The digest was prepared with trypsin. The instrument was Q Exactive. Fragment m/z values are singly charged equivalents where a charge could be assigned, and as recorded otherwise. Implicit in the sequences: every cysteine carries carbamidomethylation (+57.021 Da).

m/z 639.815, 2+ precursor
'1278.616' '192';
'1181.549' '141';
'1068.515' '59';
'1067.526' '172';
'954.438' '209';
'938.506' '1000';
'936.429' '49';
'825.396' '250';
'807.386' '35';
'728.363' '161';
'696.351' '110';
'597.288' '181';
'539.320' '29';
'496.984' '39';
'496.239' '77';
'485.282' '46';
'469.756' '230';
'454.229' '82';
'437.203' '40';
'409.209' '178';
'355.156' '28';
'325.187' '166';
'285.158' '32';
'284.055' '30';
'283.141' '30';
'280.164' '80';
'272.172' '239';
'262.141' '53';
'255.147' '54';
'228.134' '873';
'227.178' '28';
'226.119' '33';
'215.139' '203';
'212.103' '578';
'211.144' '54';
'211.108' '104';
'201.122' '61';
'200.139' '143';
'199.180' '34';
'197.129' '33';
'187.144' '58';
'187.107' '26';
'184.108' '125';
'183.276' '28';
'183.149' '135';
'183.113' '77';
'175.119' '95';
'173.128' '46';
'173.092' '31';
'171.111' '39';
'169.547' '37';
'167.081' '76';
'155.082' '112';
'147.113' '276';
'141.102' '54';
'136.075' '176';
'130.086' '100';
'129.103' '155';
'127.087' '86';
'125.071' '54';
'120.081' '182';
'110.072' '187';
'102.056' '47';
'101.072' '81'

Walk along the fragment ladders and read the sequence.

From precursor m/z 639.815 and charge 2+, the neutral mass comes to 1277.615 Da.

y ions: C-terminus first, starting mass water plus a proton (19.018):
y1 147.113: +128.095 = K
y2 262.141: +115.028 = D
y3 409.209: +147.068 = F
y4 496.239: +87.030 = S
y5 597.288: +101.049 = T
y6 696.351: +99.063 = V
y7 825.396: +129.045 = E
y8 954.438: +129.042 = E
y9 1067.526: +113.088 = L/I
Remaining mass between the last y ion and MH+: 211.10 = perhaps N + P (order unknown)

From the N-terminus, the b series, with one proton (1.007) as its origin:
b2 212.103: +211.096 = perhaps N + P (order unknown)
b3 325.187: +113.084 = L/I
b4 454.229: +129.042 = E

Partial sequence: [211.096]LEEVTSFDK. Each L may be isoleucine.

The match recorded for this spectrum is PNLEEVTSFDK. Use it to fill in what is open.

PN accounts for the 211.096 gap (calc. 211.096).
Total: 1277.614 Da calculated, 1277.615 Da from the precursor.

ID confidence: 99%
Peak labels:
102.056	E immonium
120.081	F immonium
129.103	y1-H2O
130.086	y1-NH3
147.113	y1
184.108	a2
212.103	b2
262.141	y2
325.187	b3
409.209	y3
437.203	b4-NH3
454.229	b4
496.239	y4
597.288	y5
696.351	y6
807.386	y7-H2O
825.396	y7
936.429	y8-H2O
954.438	y8
1067.526	y9
1278.616	p